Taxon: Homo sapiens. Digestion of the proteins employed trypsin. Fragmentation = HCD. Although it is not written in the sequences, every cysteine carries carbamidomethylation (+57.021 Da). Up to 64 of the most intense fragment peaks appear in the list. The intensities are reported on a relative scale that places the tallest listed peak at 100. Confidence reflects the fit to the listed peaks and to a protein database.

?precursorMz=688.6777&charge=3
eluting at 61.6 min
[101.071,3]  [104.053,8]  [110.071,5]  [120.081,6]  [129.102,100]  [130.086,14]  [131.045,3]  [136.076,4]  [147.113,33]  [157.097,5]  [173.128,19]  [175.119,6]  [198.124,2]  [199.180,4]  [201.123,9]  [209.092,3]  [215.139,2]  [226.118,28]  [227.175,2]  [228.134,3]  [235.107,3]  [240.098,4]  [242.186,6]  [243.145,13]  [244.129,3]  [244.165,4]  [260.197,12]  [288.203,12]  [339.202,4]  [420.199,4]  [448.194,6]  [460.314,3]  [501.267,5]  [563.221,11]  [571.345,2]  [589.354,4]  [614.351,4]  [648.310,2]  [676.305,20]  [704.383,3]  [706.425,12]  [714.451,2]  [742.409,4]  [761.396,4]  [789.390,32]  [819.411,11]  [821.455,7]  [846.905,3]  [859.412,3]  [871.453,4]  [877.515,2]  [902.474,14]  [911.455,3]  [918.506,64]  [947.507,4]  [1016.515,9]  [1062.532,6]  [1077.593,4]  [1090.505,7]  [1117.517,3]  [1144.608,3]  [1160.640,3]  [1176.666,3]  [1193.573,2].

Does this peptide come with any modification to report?
Yes, specifically carbamylation on the N-terminus.

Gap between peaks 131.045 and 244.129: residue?
The gap equals 113.084 and corresponds to leucine or isoleucine (L/I), which has a residue mass of 113.084.

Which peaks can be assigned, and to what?
147.11  y1 +K
260.20  y2 +I
460.31  y4 +SL
589.35  y5 +E
704.38  y6 +D
819.41  y7 +D
947.51  y8 +K
1062.53  y9 +D
1193.57  y10 +M
846.91  y14^2
131.05  b1 +[+43.0058]-S
244.13  b2 +L
501.27  b4 +KE
614.35  b5 +L
742.41  b6 +Q
871.45  b7 +E
1117.52  b9 +MD
129.10  y1-18
130.09  y1-17
242.19  y2-18
571.35  y5-18
226.12  b2-18
101.07  immonium Q
104.05  immonium M

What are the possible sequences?
* [+43.0058]-SLKELQEMDKDDESLIK, confident

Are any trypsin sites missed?
Cleavage was missed after K3 and K10, for a total of 2.

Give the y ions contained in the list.
y1, y2, y4, y5, y6, y7, y8, y9, y10 and y14.